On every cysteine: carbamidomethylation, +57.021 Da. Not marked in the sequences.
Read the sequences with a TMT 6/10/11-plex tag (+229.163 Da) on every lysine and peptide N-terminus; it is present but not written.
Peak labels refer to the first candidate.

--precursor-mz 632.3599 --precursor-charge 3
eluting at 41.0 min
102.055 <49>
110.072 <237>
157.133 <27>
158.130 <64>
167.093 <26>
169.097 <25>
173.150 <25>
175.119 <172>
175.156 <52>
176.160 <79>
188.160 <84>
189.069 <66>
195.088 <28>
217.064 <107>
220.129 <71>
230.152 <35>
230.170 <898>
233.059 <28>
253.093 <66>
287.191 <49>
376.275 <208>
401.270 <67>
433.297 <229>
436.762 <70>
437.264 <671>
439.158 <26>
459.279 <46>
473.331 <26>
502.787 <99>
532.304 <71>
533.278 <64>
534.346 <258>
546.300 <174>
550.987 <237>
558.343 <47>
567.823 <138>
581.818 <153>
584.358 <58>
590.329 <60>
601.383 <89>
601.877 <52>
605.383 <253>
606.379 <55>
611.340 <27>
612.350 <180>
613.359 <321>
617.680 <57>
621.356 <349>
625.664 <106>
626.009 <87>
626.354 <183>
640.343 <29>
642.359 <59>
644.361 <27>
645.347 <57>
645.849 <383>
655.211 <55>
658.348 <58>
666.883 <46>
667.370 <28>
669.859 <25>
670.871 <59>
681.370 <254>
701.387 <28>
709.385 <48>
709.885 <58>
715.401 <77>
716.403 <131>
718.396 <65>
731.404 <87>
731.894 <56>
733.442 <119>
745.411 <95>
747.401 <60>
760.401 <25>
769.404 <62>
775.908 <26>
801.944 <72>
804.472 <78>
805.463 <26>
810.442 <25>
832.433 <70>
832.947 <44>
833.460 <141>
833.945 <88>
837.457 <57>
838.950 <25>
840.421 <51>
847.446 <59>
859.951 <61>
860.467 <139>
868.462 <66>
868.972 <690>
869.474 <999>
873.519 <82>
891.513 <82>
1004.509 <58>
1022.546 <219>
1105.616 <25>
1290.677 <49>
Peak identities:
- 230.170: tag ion
- 287.191: b1
- 376.275: y1
- 433.297: y2
- 437.264: b5²⁺
- 502.787: b6²⁺
- 534.346: y3
- 546.300: b7²⁺
- 581.818: b8²⁺
- 605.383: y4
- 626.354: prec-H2O³⁺
- 645.849: b9²⁺
- 681.370: b10²⁺
- 731.894: b11²⁺
- 733.442: y5
- 760.401: b12²⁺
- 804.472: y6
- 873.519: b5
- 891.513: y7
- 1022.546: y8
- 1290.677: b9
Interpretation: GGGKDMSAQATGK
Est. probability: 99%
PTMs: only the fixed ones | Chemical formula: C71[13C]12H142N19[15N]3O25S | Calculated mass: 1894.0551 Da | Matched intensity: 38% | Cleavages seen: 9 of 12 | Residues whose order the peaks leave open: G2-D5

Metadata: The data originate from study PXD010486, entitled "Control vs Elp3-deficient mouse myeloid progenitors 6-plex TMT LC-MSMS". Organism: Mus musculus. The study asks how loss of the tRNA-modifying Elongator subunit Elp3 changes the proteome of mouse bone marrow myeloid progenitors. Three pooled control (Elp3fl/fl) and three Elp3-deficient (Elp3fl/fl vav-iCre) samples were labelled with TMT 6-plex, combined and analysed together. Sample conditions: material: bone marrow myeloid progenitor cells (Lineage- Sca1- Kit+); genotypes mixed: control (Elp3 floxed) and Elp3-deficient (Elp3 floxed vav-iCre), 3 each. Digestion of the proteins employed trypsin. Instrument of acquisition: Q Exactive.